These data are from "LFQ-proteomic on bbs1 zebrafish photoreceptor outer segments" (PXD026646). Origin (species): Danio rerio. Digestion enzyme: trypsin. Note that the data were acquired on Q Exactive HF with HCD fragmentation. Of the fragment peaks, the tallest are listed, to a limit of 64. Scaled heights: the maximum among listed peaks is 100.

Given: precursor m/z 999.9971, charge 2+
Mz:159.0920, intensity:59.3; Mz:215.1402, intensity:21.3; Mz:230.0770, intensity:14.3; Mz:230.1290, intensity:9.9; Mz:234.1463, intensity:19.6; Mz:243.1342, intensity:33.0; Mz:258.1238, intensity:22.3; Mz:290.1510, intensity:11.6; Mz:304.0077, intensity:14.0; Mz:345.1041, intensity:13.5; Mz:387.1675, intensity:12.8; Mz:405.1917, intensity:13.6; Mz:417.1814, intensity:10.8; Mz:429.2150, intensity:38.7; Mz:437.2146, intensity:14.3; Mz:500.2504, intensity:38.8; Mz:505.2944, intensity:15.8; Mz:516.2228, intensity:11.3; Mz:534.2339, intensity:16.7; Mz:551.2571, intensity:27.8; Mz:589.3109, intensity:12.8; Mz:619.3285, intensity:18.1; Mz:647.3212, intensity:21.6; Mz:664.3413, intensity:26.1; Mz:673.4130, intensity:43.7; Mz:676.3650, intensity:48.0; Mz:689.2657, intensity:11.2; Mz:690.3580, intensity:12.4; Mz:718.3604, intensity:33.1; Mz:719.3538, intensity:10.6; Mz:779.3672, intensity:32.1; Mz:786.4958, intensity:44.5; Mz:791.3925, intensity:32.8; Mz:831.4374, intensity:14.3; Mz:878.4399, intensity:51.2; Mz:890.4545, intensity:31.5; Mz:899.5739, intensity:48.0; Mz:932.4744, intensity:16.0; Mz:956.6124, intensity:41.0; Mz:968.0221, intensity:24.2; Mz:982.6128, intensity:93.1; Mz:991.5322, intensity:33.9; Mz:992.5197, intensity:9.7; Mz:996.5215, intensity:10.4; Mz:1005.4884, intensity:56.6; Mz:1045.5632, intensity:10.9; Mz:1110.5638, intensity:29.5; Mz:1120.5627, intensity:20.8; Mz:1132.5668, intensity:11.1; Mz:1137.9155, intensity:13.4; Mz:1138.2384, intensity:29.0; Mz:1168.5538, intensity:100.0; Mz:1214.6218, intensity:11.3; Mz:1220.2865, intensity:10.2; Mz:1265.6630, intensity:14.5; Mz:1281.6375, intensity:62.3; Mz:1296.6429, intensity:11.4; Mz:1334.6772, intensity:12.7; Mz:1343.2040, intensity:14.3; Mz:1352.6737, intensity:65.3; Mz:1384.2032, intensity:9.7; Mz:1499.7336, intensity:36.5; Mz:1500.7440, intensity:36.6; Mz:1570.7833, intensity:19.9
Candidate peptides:
1. LEWAFALYDVDGNGTISK (confidence 0.99)
Formula: C92H135N21O29
Bonds covered: 12 of 17
From protein: Recoverin a (rcvrna, Q4V8S2)
Neutral mass: 1997.980 Da
Peak annotations:
mz,ion
159.0920,imm W
215.1402,a2
230.1290,internal WA-CO
234.1463,y2
243.1342,b2
258.1238,internal WA
290.1510,internal AFA
387.1675,internal EWA
405.1917,internal WAF
429.2150,b3
500.2504,b4
505.2944,y5
534.2339,internal EWAF
619.3285,a5
647.3212,b5
676.3650,y7
718.3604,b6
791.3925,y8
831.4374,b7
890.4545,y9
1005.4884,y10
1168.5538,y11
1281.6375,y12
1334.6772,y13-H2O
1352.6737,y13
1499.7336,y14
1500.7440,y14 M+1
1570.7833,y15